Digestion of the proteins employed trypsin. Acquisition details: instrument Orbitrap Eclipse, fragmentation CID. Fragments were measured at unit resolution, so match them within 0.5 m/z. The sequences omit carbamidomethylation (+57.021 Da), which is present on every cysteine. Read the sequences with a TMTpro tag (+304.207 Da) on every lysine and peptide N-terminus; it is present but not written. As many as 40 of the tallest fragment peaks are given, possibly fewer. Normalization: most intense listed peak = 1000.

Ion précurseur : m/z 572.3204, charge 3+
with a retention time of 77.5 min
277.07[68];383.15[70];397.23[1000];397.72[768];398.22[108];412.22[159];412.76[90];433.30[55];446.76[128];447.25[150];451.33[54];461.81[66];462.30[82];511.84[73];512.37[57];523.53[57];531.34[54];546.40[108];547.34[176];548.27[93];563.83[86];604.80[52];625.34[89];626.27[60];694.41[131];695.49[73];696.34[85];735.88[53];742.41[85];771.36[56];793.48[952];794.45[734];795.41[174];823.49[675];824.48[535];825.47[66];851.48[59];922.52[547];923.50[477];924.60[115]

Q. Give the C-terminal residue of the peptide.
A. Arginine, R.

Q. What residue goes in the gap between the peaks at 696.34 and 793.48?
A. Here the gap is 97.14, a match for proline (P) with its residue mass of 97.05.

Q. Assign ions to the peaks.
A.
383.15 → y3
625.34 → y5
696.34 → y6
793.48 → y7
397.23 → y7^2
447.25 → y8^2
547.34 → b2
694.41 → b3
823.49 → b4
412.22 → b4^2
922.52 → b5
461.81 → b5^2
735.88 → b10^2
695.49 → b3 13C

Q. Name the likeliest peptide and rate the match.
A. LEFEVPAELHAR
Reliability: 99%
Runners-up: nothing close